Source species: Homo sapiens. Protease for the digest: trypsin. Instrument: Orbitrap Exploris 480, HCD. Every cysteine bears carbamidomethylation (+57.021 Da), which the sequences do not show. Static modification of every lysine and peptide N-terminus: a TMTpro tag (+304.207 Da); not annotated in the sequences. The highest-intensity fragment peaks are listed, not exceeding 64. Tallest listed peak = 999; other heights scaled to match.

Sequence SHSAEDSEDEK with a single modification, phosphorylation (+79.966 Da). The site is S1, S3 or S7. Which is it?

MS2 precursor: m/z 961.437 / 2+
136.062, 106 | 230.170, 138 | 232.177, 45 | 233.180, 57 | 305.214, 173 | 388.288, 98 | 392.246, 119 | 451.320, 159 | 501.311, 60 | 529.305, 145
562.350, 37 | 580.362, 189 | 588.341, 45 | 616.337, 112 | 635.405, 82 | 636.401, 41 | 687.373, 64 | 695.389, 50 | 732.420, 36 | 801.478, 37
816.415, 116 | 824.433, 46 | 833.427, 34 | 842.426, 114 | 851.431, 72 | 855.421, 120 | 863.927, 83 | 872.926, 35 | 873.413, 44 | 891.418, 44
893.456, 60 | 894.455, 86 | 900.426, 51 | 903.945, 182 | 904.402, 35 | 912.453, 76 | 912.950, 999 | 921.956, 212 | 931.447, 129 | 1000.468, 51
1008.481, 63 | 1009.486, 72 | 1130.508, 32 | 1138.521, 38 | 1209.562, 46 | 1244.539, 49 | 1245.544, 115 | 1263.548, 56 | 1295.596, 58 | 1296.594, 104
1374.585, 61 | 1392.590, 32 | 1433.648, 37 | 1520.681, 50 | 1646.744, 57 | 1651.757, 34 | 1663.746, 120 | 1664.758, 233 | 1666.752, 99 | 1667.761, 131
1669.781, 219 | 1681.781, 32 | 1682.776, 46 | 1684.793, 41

A fit to b3 at 616.337, b5 at 816.415 and b6 at 931.447 is obtained with S7 and not with S3. The modification must be on S7, not on S1, to fit b1 at 392.246, b2 at 529.305 and b6 at 931.447. The modified residue is S7: SHSAEDS(+79.97)EDEK.

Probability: 99%
Annotated peaks:
ion	m/z
intact tag	305.214
b1	392.246
y1	451.320
a2	501.311
b2	529.305
y2-H2O	562.350
y2	580.362
a3	588.341
b3	616.337
b4	687.373
y3	695.389
b5	816.415
y4	824.433
y5-H3PO4	893.456
precursor-H3PO4++	912.453
b6	931.447
b7-H3PO4	1000.468
y6-H3PO4	1008.481
y6-H3PO4 13C	1009.486
b9-H3PO4	1244.539
y9-H3PO4	1295.596